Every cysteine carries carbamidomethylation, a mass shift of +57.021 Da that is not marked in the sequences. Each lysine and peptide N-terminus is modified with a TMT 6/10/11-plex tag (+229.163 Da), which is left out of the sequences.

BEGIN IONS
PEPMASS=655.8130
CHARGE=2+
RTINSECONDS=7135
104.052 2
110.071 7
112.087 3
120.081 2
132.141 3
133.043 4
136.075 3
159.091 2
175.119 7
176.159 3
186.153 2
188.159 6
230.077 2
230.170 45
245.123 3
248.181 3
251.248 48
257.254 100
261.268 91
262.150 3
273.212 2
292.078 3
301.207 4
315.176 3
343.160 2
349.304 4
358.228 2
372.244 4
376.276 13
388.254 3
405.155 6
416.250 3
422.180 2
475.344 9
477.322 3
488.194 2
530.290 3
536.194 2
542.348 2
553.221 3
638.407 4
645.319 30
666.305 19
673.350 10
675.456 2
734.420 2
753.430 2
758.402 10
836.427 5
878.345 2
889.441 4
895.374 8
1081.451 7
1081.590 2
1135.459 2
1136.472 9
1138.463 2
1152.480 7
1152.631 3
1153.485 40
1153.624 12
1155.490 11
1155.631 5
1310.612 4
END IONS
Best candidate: WNDIMCSR (prob. 99%)
Modified residues: only the fixed ones; Chemical formula: C52[13C]4H88N15[15N]O16S2; Intensity explained: 27%; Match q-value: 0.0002
Labelled peaks:
104.052,imm(M)
112.087,imm(R-NH3)
133.043,imm(C(cam))
159.091,imm(W)
175.119,y1+
230.170,whole tag
245.123,y2-NH3+
262.150,y2+
388.254,a1+
405.155,y3-NH3+
416.250,b1+
422.180,y3+
530.290,b2+
536.194,y4-NH3+
553.221,y4+
645.319,b3+
666.305,y5+
758.402,b4+
878.345,y7-NH3+
889.441,b5+
895.374,y7+
1310.612,precursor+

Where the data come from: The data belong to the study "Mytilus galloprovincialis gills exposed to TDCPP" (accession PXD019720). This sample is of Mytilus galloprovincialis origin. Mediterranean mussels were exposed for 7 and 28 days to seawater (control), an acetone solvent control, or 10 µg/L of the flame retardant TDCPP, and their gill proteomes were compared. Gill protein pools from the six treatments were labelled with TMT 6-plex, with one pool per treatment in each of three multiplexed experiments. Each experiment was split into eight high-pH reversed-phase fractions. Proteins were cut into peptides with trypsin. The peptides were measured on LTQ Orbitrap Elite.